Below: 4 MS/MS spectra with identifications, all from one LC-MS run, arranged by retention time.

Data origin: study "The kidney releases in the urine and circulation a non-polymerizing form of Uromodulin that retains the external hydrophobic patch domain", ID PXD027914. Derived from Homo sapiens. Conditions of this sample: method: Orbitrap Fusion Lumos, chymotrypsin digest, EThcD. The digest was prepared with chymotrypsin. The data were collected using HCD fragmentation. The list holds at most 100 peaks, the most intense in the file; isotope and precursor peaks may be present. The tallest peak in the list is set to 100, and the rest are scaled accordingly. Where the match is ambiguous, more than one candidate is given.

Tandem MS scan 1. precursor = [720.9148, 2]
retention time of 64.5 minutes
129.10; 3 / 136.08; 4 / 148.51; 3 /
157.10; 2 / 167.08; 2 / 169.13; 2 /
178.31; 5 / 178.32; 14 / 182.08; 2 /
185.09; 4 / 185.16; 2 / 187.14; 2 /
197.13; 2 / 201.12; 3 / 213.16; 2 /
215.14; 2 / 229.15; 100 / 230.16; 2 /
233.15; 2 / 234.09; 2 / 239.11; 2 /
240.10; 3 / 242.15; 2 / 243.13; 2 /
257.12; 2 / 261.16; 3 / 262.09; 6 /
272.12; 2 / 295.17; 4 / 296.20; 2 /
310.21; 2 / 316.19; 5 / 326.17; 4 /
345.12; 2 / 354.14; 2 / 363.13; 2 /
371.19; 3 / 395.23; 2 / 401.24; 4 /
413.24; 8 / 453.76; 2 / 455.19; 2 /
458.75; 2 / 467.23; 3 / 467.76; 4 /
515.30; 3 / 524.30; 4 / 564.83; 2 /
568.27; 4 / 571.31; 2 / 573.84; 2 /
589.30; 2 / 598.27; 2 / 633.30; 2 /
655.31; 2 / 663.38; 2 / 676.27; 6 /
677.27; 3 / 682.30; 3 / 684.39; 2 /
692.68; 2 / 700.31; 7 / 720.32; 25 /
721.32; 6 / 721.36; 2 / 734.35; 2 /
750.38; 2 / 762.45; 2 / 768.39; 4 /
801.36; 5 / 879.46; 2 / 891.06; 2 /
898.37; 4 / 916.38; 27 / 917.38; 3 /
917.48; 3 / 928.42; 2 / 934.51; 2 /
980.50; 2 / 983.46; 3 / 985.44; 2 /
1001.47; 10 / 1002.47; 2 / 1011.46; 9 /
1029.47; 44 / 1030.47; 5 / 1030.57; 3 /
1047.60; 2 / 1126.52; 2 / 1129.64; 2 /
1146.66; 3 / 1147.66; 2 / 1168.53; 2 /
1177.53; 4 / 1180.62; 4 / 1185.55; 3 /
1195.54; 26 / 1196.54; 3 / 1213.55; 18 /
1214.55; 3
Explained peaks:
182.08  y1
295.17  y2
257.12  b2
934.51  b9
467.76  b9++
1047.60  b10
524.30  b10++
1146.66  b11
573.84  b11++
239.11  b2-H2O
240.10  b2-NH3
917.48  b9-NH3
458.75  b9-H2O++
1030.57  b10-NH3
515.30  b10-H2O++
1129.64  b11-NH3
564.83  b11-H2O++
136.08  imm(Y)
1147.66  b11 13C
Proposed peptide: QQKPGQAPVLVIY
Probability correct: 90%
Calculated mass: 1439.8136 Da | Intensity explained: 10% | Measured neutral mass: 1439.815 Da

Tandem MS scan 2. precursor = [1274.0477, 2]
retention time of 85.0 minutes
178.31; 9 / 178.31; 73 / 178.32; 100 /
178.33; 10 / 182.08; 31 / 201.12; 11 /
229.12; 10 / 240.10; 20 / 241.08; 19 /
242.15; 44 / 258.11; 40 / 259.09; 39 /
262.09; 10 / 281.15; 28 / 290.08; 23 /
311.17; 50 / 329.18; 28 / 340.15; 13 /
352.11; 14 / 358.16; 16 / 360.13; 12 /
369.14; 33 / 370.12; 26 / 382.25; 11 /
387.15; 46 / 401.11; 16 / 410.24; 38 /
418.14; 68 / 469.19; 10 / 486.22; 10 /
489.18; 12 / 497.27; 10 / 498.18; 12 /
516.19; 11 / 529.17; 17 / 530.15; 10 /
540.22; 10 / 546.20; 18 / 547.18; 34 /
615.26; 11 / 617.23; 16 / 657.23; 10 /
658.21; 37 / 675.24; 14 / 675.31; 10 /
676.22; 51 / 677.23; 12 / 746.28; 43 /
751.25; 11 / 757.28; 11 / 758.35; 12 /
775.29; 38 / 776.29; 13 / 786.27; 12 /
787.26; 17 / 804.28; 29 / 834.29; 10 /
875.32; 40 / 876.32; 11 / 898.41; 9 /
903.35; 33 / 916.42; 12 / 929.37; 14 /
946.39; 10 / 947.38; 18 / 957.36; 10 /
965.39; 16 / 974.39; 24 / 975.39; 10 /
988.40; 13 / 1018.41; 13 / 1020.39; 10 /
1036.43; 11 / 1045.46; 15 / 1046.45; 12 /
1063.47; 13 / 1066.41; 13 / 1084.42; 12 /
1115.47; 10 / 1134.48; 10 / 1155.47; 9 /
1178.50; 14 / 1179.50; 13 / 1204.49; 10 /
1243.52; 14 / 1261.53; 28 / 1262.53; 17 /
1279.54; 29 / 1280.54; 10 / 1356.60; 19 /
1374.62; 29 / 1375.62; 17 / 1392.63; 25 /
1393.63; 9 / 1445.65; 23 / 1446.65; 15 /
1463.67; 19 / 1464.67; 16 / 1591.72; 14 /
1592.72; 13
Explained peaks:
182.08  y1
281.15  y2
1084.42  y8
1155.47  y9
242.15  b2
329.18  b3
675.31  b6
1063.47  b10
1178.50  b11
1279.54  b12
1392.63  b13
1463.67  b14
1591.72  b15
1066.41  y8-H2O
311.17  b3-H2O
410.24  b4-H2O
497.27  b5-H2O
758.35  b7-H2O
916.42  b9-H2O
1045.46  b10-H2O
1261.53  b12-H2O
1374.62  b13-H2O
1445.65  b14-H2O
340.15  int. EEV-H2O
358.16  int. EEV
360.13  int. AQC(+57.02)
369.14  int. EQE-H2O
387.15  int. EQE
418.14  int. QC(+57.02)E
486.22  int. QEEV
489.18  int. AQC(+57.02)E
516.19  int. EQEE
546.20  int. QC(+57.02)EQ
547.18  int. C(+57.02)EQE
1046.45  b10-H2O 13C
1179.50  b11 13C
1262.53  b12-H2O 13C
1280.54  b12 13C
1375.62  b13-H2O 13C
1393.63  b13 13C
1446.65  b14-H2O 13C
1464.67  b14 13C
1592.72  b15 13C
Proposed peptide: IQSVSC(+57.02)TGTEDTLAQC(+57.02)EQEEVY
Probability correct: 99%
Calculated mass: 2546.0789 Da | Intensity explained: 44% | Measured neutral mass: 2546.081 Da

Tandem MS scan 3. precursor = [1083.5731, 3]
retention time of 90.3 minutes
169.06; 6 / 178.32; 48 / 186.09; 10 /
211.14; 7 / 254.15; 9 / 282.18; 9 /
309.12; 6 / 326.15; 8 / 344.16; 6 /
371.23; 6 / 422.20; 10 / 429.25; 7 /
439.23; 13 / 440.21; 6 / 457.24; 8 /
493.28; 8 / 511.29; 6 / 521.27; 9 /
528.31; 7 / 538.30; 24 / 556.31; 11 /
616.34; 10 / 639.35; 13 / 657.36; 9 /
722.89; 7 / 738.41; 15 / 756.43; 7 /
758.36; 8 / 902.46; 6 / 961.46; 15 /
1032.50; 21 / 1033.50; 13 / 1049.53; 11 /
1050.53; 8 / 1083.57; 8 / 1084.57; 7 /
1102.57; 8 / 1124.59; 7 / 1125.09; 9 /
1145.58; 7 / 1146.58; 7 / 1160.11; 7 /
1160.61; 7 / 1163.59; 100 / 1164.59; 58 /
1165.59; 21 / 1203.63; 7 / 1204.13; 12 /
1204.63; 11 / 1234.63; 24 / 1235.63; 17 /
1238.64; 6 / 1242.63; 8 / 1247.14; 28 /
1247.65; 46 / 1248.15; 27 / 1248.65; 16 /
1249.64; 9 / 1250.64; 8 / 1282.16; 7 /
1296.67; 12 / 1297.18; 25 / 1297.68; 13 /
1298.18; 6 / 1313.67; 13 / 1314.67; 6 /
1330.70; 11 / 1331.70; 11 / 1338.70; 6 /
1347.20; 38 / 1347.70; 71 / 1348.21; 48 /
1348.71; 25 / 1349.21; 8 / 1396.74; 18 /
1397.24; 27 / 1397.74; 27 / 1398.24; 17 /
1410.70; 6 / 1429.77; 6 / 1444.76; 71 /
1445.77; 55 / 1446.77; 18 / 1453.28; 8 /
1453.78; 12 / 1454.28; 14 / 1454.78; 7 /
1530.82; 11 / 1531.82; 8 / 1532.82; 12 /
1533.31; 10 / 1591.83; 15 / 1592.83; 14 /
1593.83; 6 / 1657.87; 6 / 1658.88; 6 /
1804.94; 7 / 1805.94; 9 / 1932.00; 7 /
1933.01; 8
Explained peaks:
1163.59  y13
1234.63  y14
1347.70  y15
1444.76  y16
722.89  y16++
1591.83  y17
1932.00  y21
1124.59  y24++
1160.11  y25++
1203.63  y26++
1247.14  y27++
1296.67  y28++
1347.20  y29++
1396.74  y30++
1453.28  y31++
186.09  b2
344.16  b4
457.24  b5
556.31  b6
657.36  b7
756.43  b8
1657.87  b18
1804.94  b19
1145.58  y13-H2O
1238.64  y27-NH3++
1338.70  y29-NH3++
169.06  b2-NH3
326.15  b4-H2O
439.23  b5-H2O
440.21  b5-NH3
538.30  b6-H2O
639.35  b7-H2O
738.41  b8-H2O
429.25  a5
528.31  a6
1083.57  precursor+++
211.14  int. PL
282.18  int. PLA
371.23  int. GTLV
1125.09  y24++ 13C
1146.58  y13-H2O 13C
1160.61  y25++ 13C
1164.59  y13 13C
1165.59  y13 13C2
1204.13  y26++ 13C
1204.63  y26++ 13C2
1235.63  y14 13C
1247.65  y27++ 13C
1248.15  y27++ 13C2
1248.65  y27++ 13C3
1297.18  y28++ 13C
1297.68  y28++ 13C2
1298.18  y28++ 13C3
1348.71  y15 13C
1397.24  y30++ 13C
1397.74  y30++ 13C2
1398.24  y30++ 13C3
1445.77  y16 13C
1446.77  y16 13C2
1453.78  y31++ 13C
1454.28  y31++ 13C2
1454.78  y31++ 13C3
1592.83  y17 13C
1593.83  y17 13C2
1658.88  b18 13C
1805.94  b19 13C
1933.01  y21 13C
Proposed peptide: GQGTLVTVSSASTKGPSVFPLAPSSKSTSGGTAAL
Probability correct: 99%
Calculated mass: 3247.6936 Da | Intensity explained: 75% | Measured neutral mass: 3247.697 Da

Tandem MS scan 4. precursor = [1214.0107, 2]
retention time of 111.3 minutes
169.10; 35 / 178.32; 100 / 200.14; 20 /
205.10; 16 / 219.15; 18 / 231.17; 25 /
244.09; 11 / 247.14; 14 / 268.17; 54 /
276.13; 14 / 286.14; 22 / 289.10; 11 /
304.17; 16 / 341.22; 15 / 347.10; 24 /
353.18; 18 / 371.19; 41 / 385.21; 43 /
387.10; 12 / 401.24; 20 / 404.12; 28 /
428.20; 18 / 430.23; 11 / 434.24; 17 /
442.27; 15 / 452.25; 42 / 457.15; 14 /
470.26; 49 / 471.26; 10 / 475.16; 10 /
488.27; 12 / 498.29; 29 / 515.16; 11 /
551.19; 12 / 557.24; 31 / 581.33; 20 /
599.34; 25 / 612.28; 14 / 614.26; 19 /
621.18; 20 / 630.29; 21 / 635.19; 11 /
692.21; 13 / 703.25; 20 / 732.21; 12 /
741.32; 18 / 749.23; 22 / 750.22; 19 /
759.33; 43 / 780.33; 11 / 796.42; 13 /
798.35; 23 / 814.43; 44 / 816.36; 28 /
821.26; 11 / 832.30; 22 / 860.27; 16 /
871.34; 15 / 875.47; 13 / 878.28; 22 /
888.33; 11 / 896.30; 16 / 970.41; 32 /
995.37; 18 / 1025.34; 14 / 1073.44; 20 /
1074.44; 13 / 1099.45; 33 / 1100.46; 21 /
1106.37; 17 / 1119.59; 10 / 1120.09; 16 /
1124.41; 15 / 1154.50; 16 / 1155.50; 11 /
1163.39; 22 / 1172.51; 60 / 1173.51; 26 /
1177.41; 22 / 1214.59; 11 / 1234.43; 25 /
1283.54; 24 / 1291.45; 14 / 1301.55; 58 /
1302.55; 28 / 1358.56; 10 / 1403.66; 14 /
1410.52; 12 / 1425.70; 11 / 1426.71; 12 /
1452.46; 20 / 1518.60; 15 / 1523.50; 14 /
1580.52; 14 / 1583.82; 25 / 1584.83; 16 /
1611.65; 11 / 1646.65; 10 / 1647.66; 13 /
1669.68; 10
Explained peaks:
231.17  y2
1611.65  y14
371.19  b4
470.26  b5
630.29  b6
759.33  b7
816.36  b8
1073.44  b10
1172.51  b11
1301.55  b12
1358.56  b13
1518.60  b14
1646.65  b15
353.18  b4-H2O
452.25  b5-H2O
612.28  b6-H2O
741.32  b7-H2O
798.35  b8-H2O
1154.50  b11-H2O
1283.54  b12-H2O
442.27  a5
244.09  int. DAG
268.17  int. PAV
276.13  int. AGF
286.14  int. VEG
304.17  int. GFV
347.10  int. C(+57.02)EG
404.12  int. QC(+57.02)D
428.20  int. PAVC(+57.02)
475.16  int. EGC(+57.02)Q
557.24  int. PAVC(+57.02)E
614.26  int. PAVC(+57.02)EG
703.25  int. PC(+57.02)VEGC(+57.02)
471.26  b5 13C
1074.44  b10 13C
1155.50  b11-H2O 13C
1173.51  b11 13C
1302.55  b12 13C
1647.66  b15 13C
Proposed peptide: TTPAVC(+57.02)EGPC(+57.02)VEGC(+57.02)QC(+57.02)DAGFVL
Probability correct: 99%
Calculated mass: 2426.0011 Da | Intensity explained: 44% | Measured neutral mass: 2426.007 Da